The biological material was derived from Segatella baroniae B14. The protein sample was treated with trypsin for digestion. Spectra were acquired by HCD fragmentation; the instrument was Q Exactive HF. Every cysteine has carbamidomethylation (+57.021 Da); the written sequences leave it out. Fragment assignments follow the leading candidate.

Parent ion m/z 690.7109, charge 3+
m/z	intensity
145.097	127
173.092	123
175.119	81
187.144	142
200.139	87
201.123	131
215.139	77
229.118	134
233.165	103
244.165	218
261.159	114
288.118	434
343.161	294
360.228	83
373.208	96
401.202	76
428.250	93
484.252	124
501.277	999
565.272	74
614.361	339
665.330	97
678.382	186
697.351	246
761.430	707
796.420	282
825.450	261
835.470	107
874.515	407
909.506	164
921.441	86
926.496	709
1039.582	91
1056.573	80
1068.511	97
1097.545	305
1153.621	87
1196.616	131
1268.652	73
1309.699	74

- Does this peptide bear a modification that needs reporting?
  No reportable modification.

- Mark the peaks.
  [(175.119, "y1+ +R"), (501.277, "y4+ +PTQ"), (614.361, "y5+ +I"), (761.430, "y6+ +F"), (874.515, "y7+ +L"), (835.470, "y14++"), (173.092, "b2+ +TA"), (288.118, "b3+ +D"), (401.202, "b4+ +I"), (1097.545, "b10+"), (1196.616, "b11+ +V"), (1309.699, "b12+ +L"), (484.252, "y4-NH3+"), (145.097, "a2+"), (373.208, "a4+"), (201.123, "DI-CO internal"), (229.118, "DI internal"), (233.165, "LF-CO internal"), (261.159, "LF internal"), (360.228, "VLF internal"), (697.351, "PLKEND internal")]

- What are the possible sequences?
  {"TADIPLKENDVLFIPTQR": 0.99}

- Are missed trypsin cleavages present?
  Yes: after K7 (1 in all).

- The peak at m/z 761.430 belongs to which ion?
  It is y6+ at m/z 761.430: the last 6 residues (FIPTQR), charge 1+.

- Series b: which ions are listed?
  b2, b3, b4, b10, b11 and b12.

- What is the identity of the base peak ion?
  The peak at m/z 501.277 belongs to y4+, i.e. the last 4 residues (PTQR), charge 1+.